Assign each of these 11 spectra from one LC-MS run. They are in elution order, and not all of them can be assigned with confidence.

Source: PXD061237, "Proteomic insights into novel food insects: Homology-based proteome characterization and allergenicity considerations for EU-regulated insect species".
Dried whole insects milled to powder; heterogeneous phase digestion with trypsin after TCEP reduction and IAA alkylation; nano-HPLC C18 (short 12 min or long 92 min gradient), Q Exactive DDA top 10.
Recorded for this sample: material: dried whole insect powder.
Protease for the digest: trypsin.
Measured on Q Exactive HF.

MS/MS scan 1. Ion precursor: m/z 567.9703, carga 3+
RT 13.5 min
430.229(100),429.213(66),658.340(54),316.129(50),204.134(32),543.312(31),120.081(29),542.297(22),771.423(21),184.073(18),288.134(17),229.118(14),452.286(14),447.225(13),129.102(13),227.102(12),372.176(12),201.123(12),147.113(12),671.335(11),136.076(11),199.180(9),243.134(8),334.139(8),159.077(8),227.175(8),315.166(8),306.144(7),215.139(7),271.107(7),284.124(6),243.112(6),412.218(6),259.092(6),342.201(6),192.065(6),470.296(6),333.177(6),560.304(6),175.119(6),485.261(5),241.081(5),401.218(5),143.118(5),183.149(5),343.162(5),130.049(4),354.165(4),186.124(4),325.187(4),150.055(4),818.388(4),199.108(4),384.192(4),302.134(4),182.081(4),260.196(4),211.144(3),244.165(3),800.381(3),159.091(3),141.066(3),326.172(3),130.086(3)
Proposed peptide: [Carbamidomethyl]-EFLLEELLDLPEGK
Confidence in the match: 0.30
Close rivals: E[Carbamidomethyl]FLLEELLDLPEGK (confidence 0.25)
The fragments leave the site open.
Peak identities for the first candidate: 120.081 = imm. F | 129.102 = y1-H2O | 130.086 = y1-NH3 | 147.113 = y1 | 159.077 = a1 | 183.149 = LP-CO internal | 186.124 = y2-H2O | 199.108 = PE-CO internal | 199.180 = LL-CO internal | 201.123 = LD-CO internal | 204.134 = y2 | 211.144 = LP internal | 215.139 = LE-CO internal | 227.102 = PE internal | 227.175 = LL internal | 229.118 = LD internal | 241.081 = EE-H2O internal | 243.134 = LE internal | 259.092 = EE internal | 284.124 = PEG internal | 306.144 = a2 | 315.166 = y3-H2O | 316.129 = b2-H2O | 326.172 = DLP internal | 333.177 = y3 | 334.139 = b2 | 342.201 = LLD internal | 354.165 = LEE-H2O internal | 372.176 = LEE internal | 412.218 = y4-H2O | 429.213 = b3-H2O | 430.229 = y4 | 447.225 = b3 | 485.261 = LLEE internal | 542.297 = b4-H2O | 543.312 = y5 | 560.304 = b4 | 658.340 = y6 | 671.335 = b5-H2O | 771.423 = y7 | 800.381 = b6-H2O | 818.388 = b6

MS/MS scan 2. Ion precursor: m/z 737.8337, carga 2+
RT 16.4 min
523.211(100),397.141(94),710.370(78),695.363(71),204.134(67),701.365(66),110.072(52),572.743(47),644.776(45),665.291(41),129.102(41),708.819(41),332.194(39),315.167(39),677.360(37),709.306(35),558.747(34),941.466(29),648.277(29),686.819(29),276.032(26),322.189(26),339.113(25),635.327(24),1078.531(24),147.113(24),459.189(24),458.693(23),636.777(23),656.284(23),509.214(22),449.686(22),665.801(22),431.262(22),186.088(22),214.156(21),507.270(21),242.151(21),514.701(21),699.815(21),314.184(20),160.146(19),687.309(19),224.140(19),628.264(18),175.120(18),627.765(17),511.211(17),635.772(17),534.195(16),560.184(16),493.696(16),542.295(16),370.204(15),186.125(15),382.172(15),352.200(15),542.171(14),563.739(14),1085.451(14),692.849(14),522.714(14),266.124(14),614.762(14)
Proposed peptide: QLQHQLNEVQGK + an iron(III) ion in place of three protons (+52.911 Da) (site open)
Confidence in the match: 0.90
Peak identities: 110.072 = imm. H | 129.102 = y1-H2O | 147.113 = y1 | 186.125 = y2-H2O | 204.134 = y2 | 214.156 = a2 | 224.140 = b2-H2O | 242.151 = b2 | 314.184 = y3-H2O | 315.167 = y3-NH3 | 332.194 = y3 | 352.200 = b3-H2O | 431.262 = y4 | 507.270 = b4 | 522.714 = b8++ | 627.765 = b10-NH3++ | 628.264 = b10-NH3++ isotope | 635.327 = b5 | 665.291 = y11-NH3++

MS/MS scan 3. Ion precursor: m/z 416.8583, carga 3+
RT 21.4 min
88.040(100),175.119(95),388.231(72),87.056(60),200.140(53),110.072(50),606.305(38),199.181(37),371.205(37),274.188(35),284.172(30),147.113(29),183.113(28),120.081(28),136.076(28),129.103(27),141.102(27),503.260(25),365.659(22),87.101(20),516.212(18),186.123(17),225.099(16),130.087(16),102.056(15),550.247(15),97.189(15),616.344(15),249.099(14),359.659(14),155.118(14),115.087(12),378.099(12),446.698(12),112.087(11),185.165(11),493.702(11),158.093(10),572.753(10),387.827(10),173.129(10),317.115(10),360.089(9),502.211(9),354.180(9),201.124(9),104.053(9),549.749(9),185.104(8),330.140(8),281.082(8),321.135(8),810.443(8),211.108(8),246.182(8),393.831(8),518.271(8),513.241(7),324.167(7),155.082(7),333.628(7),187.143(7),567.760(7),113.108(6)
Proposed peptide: NLEHDLDNVR plus an aluminium ion in place of three protons (+23.958 Da), site not determined
Confidence in the match: 0.90
Peak identities: 87.056 = a1 | 88.040 = imm. D | 102.056 = imm. E | 110.072 = imm. H | 112.087 = imm. R-NH3 | 158.093 = y1-NH3 | 175.119 = y1 | 200.140 = a2 | 211.108 = b2-NH3 | 274.188 = y2 | 317.115 = b5++ | 371.205 = y3-NH3 | 388.231 = y3 | 446.698 = y7++ | 502.211 = y8-H2O++ | 503.260 = y4 | 567.760 = y9++ | 616.344 = y5

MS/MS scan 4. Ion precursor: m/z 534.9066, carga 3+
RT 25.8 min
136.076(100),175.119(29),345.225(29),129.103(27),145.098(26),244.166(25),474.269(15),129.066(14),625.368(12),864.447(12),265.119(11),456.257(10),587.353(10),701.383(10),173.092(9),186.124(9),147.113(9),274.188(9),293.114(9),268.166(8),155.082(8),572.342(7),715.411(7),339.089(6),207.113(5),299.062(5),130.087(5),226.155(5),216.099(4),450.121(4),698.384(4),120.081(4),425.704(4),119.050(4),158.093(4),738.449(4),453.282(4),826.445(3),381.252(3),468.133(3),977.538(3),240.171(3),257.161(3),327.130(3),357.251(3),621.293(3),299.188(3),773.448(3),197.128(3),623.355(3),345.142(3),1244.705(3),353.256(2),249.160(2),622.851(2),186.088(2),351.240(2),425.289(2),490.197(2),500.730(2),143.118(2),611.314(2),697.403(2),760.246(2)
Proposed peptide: GAYEEGQEQLEAVR plus an aluminium ion in place of three protons (+23.958 Da), site not determined
Confidence in the match: 0.90
Peak identities: 129.066 = b2 | 136.076 = imm. Y | 158.093 = y1-NH3 | 175.119 = y1 | 186.088 = GQ internal | 257.161 = y2-NH3 | 265.119 = YE-CO internal | 274.188 = y2 | 293.114 = YE internal | 339.089 = GQE[Cation:Al] internal | 345.225 = y3 | 425.704 = y7-H2O++ | 456.257 = y4-H2O | 468.133 = EGQE[Cation:Al] internal | 474.269 = y4 | 587.353 = y5 | 697.403 = y6-H2O | 698.384 = y6-NH3 | 715.411 = y6

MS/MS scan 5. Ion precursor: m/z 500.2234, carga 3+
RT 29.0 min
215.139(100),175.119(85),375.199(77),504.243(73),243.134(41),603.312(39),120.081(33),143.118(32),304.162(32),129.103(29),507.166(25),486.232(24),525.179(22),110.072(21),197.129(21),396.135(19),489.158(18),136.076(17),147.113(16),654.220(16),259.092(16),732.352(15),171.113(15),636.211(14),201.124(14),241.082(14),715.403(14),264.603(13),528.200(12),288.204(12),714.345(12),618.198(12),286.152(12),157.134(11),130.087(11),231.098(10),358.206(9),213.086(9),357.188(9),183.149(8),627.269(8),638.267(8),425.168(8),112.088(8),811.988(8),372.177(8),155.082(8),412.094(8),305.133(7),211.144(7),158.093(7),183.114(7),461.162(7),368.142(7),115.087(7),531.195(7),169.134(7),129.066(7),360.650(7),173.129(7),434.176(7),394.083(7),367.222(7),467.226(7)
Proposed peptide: IEELEEEVEAER + an aluminium ion in place of three protons (+23.958 Da) (site open)
Confidence in the match: 0.90
Peak identities: 112.088 = imm. R-NH3 | 158.093 = y1-NH3 | 175.119 = y1 | 215.139 = a2 | 243.134 = b2 | 264.603 = y4++ | 286.152 = y2-H2O | 304.162 = y2 | 305.133 = y5-H2O++ | 357.188 = y3-H2O | 372.177 = b3 | 375.199 = y3 | 434.176 = y7-H2O++ | 528.200 = y4 | 627.269 = y5

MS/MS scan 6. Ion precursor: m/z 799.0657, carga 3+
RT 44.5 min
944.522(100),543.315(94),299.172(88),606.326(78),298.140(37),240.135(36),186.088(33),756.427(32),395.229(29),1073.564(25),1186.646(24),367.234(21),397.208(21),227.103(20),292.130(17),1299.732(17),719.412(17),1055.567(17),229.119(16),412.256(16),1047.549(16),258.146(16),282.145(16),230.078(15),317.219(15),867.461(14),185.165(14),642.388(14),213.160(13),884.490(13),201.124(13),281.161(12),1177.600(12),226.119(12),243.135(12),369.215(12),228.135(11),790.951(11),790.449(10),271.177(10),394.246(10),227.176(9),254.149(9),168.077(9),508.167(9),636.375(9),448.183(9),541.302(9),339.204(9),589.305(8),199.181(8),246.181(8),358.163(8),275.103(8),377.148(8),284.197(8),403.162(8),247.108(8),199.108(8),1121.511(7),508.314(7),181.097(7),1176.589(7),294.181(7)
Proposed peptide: ASVLN[Deamidated]NYDLEVEYQNVPEAVK
Confidence in the match: 0.35
Close rivals: ASVLNN[Deamidated]YDLEVEYQNVPEAVK (confidence 0.30); ASVLNNYDLEVEYQNVPEAVK picked at isotope +1 (confidence 0.20)
Peak identities for the first candidate: 240.135 = b3-H2O | 246.181 = y2 | 258.146 = b3 | 298.140 = PEA internal | 317.219 = y3 | 358.163 = DLE internal | 397.208 = VPEA internal | 508.167 = N[Deamidated]NYD internal | 543.315 = y5 | 642.388 = y6 | 756.427 = y7 | 867.461 = y8-NH3 | 884.490 = y8 | 1047.549 = y9 | 1176.589 = y10

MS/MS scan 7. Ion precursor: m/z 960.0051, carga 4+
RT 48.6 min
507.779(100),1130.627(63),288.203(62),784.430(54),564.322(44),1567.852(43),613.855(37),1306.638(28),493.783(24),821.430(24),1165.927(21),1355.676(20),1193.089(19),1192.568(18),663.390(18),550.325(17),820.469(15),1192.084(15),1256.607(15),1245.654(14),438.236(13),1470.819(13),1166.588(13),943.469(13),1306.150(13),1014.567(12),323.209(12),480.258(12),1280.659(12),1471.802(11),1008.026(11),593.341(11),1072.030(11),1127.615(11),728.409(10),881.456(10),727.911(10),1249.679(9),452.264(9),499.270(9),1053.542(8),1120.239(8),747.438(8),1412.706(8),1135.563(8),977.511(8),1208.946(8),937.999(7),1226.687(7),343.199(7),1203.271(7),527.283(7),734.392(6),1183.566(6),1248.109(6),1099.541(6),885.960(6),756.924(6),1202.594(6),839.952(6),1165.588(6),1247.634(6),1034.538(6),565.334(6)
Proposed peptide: TLQHLINH[Carbamidomethyl]IVVEGEEDEQQPPKDPLVSMVTDLR
Confidence in the match: 0.90
Peak identities: 288.203 = y2 | 323.209 = PPK internal | 343.199 = b3 | 438.236 = PPKD internal | 452.264 = a4 | 480.258 = b4 | 499.270 = b8-NH3++ | 507.779 = b8++ | 564.322 = b9++ | 593.341 = b5 | 613.855 = b10++ | 663.390 = b11++ | 727.911 = b12++ | 728.409 = b12++ isotope | 734.392 = y6 | 784.430 = y14++ | 820.469 = b7 | 821.430 = y7 | 839.952 = y15-NH3++ | 1014.567 = b8 | 1034.538 = y18++ | 1130.627 = y10 | 1135.563 = b19++ | 1165.588 = y30+++ | 1165.927 = y30+++ isotope | 1183.566 = y21-NH3++ | 1192.084 = y21++ | 1226.687 = b10 | 1245.654 = y11 | 1256.607 = y22++ | 1306.150 = y23++ | 1355.676 = y24++ | 1470.819 = y13 | 1567.852 = y14

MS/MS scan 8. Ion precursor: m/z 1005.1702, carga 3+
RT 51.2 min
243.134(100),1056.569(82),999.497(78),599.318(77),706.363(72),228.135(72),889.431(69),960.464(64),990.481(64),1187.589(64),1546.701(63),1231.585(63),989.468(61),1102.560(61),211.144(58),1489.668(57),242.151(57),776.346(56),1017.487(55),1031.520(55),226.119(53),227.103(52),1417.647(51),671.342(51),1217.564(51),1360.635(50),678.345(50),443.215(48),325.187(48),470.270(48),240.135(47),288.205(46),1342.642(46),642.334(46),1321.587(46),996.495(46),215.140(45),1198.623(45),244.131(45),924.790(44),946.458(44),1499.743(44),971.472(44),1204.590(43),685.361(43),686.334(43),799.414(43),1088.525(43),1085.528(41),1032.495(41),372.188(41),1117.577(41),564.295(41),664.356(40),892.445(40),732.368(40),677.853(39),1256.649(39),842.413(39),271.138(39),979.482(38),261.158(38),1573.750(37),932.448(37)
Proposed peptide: RLEAEKDELQAALEE[Carbamidomethyl]AEAALEQEENK
Confidence in the match: 0.30
Close rivals: RLEAEKDELQAALE[Carbamidomethyl]EAEAALEQEENK (confidence 0.20); RLEAEKDELQAALEEAE[Carbamidomethyl]AALEQEENK (confidence 0.15)
The fragments leave the site open.
Peak identities for the first candidate: 244.131 = y2-NH3 | 261.158 = y2 | 372.188 = y3-H2O | 443.215 = LEAE internal | 470.270 = b4 | 599.318 = b5 | 642.334 = b11++ | 677.853 = b12++ | 776.346 = y6 | 889.431 = y7 | 960.464 = y8 | 971.472 = b8 | 999.497 = parent-NH3+++ | 1031.520 = y9 | 1231.585 = y11 | 1417.647 = y12 | 1546.701 = y13

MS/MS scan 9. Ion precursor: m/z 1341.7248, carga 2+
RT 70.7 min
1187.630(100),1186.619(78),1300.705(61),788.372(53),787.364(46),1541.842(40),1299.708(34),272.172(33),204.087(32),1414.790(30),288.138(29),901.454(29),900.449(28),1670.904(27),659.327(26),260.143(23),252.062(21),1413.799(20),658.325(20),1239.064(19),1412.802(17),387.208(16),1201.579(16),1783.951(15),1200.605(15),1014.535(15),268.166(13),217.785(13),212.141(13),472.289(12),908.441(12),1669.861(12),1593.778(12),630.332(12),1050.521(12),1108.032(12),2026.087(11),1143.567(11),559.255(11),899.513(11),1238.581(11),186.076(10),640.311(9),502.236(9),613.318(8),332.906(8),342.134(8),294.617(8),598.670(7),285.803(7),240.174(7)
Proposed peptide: [Carbamidomethyl]-VMVDGVELLEGAILPSGSSWLSLPR
Confidence in the match: 0.75
Peak identities: 260.143 = a2 | 272.172 = y2 | 288.138 = b2 | 387.208 = b3 | 472.289 = y4 | 502.236 = b4 | 559.255 = b5 | 630.332 = a6 | 640.311 = b6-H2O | 658.325 = b6 | 787.364 = b7 | 900.449 = b8 | 901.454 = b8 isotope | 1186.619 = y11 | 1187.630 = y11 isotope | 1299.708 = y12 | 1412.802 = y13 | 1413.799 = y13 isotope

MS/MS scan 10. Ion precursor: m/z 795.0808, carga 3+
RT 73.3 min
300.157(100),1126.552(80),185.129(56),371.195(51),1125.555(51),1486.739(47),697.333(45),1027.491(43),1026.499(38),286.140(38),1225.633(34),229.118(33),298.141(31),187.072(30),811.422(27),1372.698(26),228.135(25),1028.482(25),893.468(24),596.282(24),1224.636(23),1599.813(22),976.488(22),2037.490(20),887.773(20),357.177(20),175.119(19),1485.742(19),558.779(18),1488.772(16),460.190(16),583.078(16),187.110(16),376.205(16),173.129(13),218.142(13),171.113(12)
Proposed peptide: AIDAVESVINFVVSEITGGD[Dehydrated]HTK
Confidence in the match: 0.30
Close rivals: AIDAVESVINFVVSEITGGDHT[Dehydrated]K (confidence 0.05)
The fragments leave the site open.
Peak identities for the first candidate: 185.129 = b2 | 286.140 = DAV internal | 300.157 = b3 | 371.195 = b4 | 596.282 = y6 | 697.333 = y7 | 1026.499 = y10 | 1125.555 = y11 | 1224.636 = y12 | 1225.633 = y12 isotope | 1485.742 = y14

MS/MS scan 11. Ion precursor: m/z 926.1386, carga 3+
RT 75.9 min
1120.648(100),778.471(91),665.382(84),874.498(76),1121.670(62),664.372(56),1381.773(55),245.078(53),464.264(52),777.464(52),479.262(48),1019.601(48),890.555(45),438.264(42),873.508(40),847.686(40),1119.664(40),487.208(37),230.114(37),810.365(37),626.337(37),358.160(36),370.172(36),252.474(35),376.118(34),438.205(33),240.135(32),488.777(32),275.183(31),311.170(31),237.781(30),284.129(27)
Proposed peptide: ELDEMVNEAPGPINFTQ[Deamidated]LLSLFAAR
Confidence in the match: 0.75
Close rivals: ELDEMVNEAPGPIN[Deamidated]FTQLLSLFAAR (confidence 0.10)
The fragments leave the site open.
Peak identities for the first candidate: 358.160 = b3 | 376.118 = DEM internal | 464.264 = y4 | 479.262 = PGPIN internal | 487.208 = b4 | 626.337 = PGPINF internal | 664.372 = y6 | 777.464 = y7 | 873.508 = y8-NH3 | 890.555 = y8 | 1019.601 = y9 | 1120.648 = y10 | 1381.773 = y12